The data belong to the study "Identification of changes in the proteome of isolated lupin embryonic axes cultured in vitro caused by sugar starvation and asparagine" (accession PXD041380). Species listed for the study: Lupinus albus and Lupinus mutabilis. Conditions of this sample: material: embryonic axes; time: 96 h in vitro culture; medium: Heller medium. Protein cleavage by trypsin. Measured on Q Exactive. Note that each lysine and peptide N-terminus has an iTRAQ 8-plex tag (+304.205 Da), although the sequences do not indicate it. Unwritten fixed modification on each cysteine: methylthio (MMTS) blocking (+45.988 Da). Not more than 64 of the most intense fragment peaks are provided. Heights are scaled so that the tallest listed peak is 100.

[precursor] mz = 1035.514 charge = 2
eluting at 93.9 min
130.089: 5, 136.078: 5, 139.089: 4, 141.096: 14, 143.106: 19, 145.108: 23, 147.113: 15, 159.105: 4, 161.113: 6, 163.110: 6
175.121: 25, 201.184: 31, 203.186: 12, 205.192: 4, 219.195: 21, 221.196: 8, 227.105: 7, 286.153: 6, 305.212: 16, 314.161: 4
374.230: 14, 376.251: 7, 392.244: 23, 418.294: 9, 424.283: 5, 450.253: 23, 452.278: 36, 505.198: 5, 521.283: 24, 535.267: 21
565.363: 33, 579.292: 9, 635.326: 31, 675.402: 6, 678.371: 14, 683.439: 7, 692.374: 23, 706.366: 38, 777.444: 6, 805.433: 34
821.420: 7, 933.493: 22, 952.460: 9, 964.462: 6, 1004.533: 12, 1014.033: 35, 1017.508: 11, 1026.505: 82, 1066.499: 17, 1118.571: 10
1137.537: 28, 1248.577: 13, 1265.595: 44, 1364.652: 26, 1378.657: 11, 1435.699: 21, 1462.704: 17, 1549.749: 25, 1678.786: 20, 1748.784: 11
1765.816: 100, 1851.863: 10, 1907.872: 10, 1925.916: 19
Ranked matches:
* SENAVQANMELEFQR | secure
PTMs: only the fixed ones; Matched intensity: 53%; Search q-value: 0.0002; Precursor neutral mass: 2069.013 Da; Order not fixed by the main ion series: F13-Q14
Identified fragments: 175.121 [y1] | 286.153 [y2-NH3] | 305.212 [tag ion] | 392.244 [b1] | 450.253 [y3] | 521.283 [b2] | 579.292 [y4] | 635.326 [b3] | 678.371 [a4] | 692.374 [y5] | 706.366 [b4] | 777.444 [a5] | 805.433 [b5] | 821.420 [y6] | 933.493 [b6] | 952.460 [y7] | 1004.533 [b7] | 1026.505 [p-H2O++] | 1066.499 [y8] | 1118.571 [b8] | 1137.537 [y9] | 1248.577 [y10-NH3] | 1265.595 [y10] | 1364.652 [y11] | 1378.657 [b10] | 1435.699 [y12] | 1549.749 [y13] | 1678.786 [y14]